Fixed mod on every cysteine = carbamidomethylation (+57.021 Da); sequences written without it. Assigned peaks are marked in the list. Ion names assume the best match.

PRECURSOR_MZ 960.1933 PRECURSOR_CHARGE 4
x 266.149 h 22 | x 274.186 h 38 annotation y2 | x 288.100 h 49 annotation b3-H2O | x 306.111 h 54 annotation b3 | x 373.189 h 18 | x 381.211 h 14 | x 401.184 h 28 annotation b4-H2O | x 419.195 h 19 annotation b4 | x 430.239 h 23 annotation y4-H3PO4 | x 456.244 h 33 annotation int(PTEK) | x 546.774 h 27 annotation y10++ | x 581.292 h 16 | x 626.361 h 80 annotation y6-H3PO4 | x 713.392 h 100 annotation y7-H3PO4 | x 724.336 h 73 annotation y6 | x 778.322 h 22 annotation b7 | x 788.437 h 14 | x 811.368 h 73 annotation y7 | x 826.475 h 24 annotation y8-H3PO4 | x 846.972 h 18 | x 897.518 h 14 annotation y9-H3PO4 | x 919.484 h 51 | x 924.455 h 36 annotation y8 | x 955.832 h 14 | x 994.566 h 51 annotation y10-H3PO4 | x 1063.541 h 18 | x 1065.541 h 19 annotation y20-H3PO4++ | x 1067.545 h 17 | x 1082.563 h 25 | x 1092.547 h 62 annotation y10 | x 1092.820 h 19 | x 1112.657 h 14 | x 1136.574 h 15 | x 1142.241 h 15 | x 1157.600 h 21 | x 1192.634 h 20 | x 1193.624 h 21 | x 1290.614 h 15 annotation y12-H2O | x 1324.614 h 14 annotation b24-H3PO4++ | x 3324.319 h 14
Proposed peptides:
* AM(+15.99)SLQCAPTEKPLS(+79.97)DTIKS(+79.97)PVVSEPAISPVSS(+79.97)VR (speculative, 25%)
* AM(+15.99)SLQCAPT(+79.97)EKPLSDTIKS(+79.97)PVVSEPAISPVSS(+79.97)VR (speculative, 15%)
* AM(+15.99)SLQCAPTEKPLS(+79.97)DTIKSPVVS(+79.97)EPAISPVSS(+79.97)VR (speculative, 10%)
* AM(+15.99)SLQCAPTEKPLS(+79.97)DTIKS(+79.97)PVVSEPAISPVS(+79.97)SVR (speculative, 5%)

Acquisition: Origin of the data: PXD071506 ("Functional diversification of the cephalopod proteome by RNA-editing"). The study covers Homo sapiens and Doryteuthis pealeii. Protein cleavage by trypsin. Mass spectrometer: Orbitrap Exploris 480. Fragmentation method: HCD.